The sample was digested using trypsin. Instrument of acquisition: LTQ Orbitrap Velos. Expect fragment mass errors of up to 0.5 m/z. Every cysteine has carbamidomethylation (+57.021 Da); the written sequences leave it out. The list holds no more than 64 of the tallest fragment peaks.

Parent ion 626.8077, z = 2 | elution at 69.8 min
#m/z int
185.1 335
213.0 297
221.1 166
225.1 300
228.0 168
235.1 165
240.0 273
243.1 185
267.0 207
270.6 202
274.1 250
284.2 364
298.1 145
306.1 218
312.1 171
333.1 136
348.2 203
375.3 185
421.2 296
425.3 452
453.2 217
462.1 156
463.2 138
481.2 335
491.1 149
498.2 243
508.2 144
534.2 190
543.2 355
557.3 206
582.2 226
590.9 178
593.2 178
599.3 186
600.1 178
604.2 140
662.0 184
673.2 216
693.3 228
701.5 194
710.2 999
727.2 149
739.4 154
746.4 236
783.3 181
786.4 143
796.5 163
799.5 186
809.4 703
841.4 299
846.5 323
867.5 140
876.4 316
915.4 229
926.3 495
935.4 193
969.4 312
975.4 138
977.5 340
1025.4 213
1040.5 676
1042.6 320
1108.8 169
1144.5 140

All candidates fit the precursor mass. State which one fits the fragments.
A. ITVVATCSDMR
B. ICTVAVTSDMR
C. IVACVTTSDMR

Result: C, IVACVTTSDMR. Number of matched b and y ions: 3 for A, 5 for B and 10 for C.

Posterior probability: 0.99
Annotated peaks: 185.1 = a2; 213.0 = b2; 284.2 = b3; 306.1 = y2; 421.2 = y3; 508.2 = y4; 543.2 = b5; 710.2 = y6; 809.4 = y7; 969.4 = y8; 1040.5 = y9